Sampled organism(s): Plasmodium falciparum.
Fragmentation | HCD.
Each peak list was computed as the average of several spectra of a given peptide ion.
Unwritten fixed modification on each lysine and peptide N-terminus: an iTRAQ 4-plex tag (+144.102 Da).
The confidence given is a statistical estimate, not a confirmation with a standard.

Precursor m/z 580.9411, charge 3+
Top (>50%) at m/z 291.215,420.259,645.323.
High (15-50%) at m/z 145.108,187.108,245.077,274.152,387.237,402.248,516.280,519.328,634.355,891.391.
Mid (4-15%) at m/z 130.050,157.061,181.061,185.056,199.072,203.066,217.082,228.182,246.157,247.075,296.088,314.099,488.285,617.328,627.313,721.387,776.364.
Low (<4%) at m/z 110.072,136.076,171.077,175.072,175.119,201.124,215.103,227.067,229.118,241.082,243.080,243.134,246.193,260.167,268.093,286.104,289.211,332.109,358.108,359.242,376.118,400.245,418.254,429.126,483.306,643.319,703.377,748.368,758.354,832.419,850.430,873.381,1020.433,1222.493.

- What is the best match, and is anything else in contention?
  1. ELEEMDESDVEK - 99%

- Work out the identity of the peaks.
  145.108 (cleaved tag), 175.072 (int SD-CO), 185.056 (int SD-H2O), 187.108 (int DV-CO), 199.072 (int ES-H2O), 201.124 (int VE-CO), 203.066 (int SD), 215.103 (int DV), 217.082 (int ES), 227.067 (int DE-H2O), 229.118 (int VE), 243.134 (int LE), 245.077 (int DE), 246.157 (a1), 247.075 (int MD), 260.167 (y3²⁺), 274.152 (b1), 291.215 (y1), 314.099 (int DES-H2O), 332.109 (int DES), 358.108 (int EMD-H2O), 359.242 (a2), 376.118 (int EMD), 387.237 (b2), 402.248 (y2-H2O), 420.259 (y2), 488.285 (a3), 516.280 (b3), 519.328 (y3), 617.328 (y4-NH3), 627.313 (b4-H2O), 634.355 (y4), 645.323 (b4), 703.377 (y5-H2O), 721.387 (y5), 748.368 (a5), 758.354 (b5-H2O), 776.364 (b5), 832.419 (y6-H2O), 850.430 (y6), 873.381 (b6-H2O), 891.391 (b6), 1020.433 (b7), 1222.493 (b9)